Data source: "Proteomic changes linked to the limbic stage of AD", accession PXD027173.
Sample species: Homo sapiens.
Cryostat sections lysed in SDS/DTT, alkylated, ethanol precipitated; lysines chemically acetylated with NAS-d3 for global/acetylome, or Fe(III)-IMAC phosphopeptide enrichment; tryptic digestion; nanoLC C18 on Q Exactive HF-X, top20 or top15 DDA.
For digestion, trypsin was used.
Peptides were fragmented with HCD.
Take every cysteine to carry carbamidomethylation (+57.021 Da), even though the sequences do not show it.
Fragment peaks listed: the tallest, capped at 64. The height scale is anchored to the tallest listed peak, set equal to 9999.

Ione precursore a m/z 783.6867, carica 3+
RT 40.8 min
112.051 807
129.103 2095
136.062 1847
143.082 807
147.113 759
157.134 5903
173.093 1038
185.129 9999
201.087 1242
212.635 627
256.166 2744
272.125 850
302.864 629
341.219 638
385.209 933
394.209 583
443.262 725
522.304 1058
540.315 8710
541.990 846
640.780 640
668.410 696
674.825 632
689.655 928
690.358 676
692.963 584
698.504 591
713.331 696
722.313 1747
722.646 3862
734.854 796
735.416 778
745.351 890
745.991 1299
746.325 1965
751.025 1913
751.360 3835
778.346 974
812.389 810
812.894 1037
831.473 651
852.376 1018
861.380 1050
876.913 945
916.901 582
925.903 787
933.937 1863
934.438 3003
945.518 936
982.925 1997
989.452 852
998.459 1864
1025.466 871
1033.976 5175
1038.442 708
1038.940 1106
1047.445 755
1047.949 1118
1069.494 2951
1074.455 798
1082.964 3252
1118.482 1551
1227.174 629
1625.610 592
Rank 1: IAAENEEDEHS[Phospho]VNYKPPAQK
Confidence: 99%
Chemical formula: C97H150N27O39P | Calculated monoisotopic mass: 2348.0322 Da | Error: +2.6 ppm | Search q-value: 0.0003 | From protein: Rho GDP-dissociation inhibitor 1 (ARHGDIA, P52565) | Location: 14-33 | Peptide ends: one end was not made by the enzyme
Assigned peaks:
* 147.11 = y1
* 443.26 = y4
* 540.32 = y5
* 668.41 = y6
* 831.47 = y7
* 945.52 = y8
* 674.83 = y11^2
* 861.38 = y14^2
* 925.90 = y15^2
* 982.93 = y16^2
* 1047.45 = y17^2
* 1082.96 = y18^2
* 722.31 = y18^3
* 1118.48 = y19^2
* 745.99 = y19^3
* 185.13 = b2
* 256.17 = b3
* 385.21 = b4
* 129.10 = y1-H2O
* 690.36 = y12-H3PO4^2
* 812.39 = y14-H3PO4^2
* 852.38 = y14-H2O^2
* 876.91 = y15-H3PO4^2
* 916.90 = y15-H2O^2
* 933.94 = y16-H3PO4^2
* 998.46 = y17-H3PO4^2
* 1038.44 = y17-H2O^2
* 1038.94 = y17-NH3^2
* 1033.98 = y18-H3PO4^2
* 1074.46 = y18-NH3^2
* 1069.49 = y19-H3PO4^2
* 157.13 = a2
* 751.03 = precursor-H3PO4^3
* 143.08 = internal-AA
* 173.09 = internal-AE-CO
* 201.09 = internal-AE
* 272.13 = internal-AAE
* 394.21 = internal-PPAQ
* 722.65 = y18^3 isotope
* 746.33 = y19^3 isotope
* 751.36 = precursor-H3PO4^3 isotope
* 812.89 = y14-H3PO4^2 isotope
* 934.44 = y16-H3PO4^2 isotope
* 1047.95 = y17^2 isotope